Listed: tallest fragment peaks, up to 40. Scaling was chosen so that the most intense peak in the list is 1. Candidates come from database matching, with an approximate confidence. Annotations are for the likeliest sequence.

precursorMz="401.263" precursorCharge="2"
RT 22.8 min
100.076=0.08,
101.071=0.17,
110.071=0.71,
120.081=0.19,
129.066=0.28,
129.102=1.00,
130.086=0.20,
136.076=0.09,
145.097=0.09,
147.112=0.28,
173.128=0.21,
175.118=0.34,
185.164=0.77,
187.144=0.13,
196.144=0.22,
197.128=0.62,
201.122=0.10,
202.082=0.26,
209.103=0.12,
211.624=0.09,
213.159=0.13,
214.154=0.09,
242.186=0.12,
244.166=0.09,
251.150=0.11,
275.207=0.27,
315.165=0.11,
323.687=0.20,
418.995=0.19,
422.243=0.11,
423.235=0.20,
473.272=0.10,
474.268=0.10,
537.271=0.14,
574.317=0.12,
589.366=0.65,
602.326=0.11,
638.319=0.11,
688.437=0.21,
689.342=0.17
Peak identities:
  147.112 y1 +K
  275.207 y2 +K
  589.366 y5 +SNL
  688.437 y6 +V
  213.159 b2 +LV
  129.102 y1-H2O
  130.086 y1-NH3
  185.164 a2
  315.165 internal-SNL
Ranked matches:
#1 LVSNLKK [85%]
#2 IVGVSAKK [5%]
The fragments do not clearly separate these candidates.
Mods: none | Theoretical neutral mass: 800.5120 Da | Termini: one end was not made by the enzyme | Residues the ladder does not order: S3-L5

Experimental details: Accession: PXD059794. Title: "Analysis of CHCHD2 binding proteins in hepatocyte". Sample species: Mus musculus. The sample: material: primary hepatocytes; genotype: overexpression of human CHCHD2 (adenovirus); extract: co-immunoprecipitation eluate. The digest was prepared with trypsin. Which instrument? Q Exactive HF.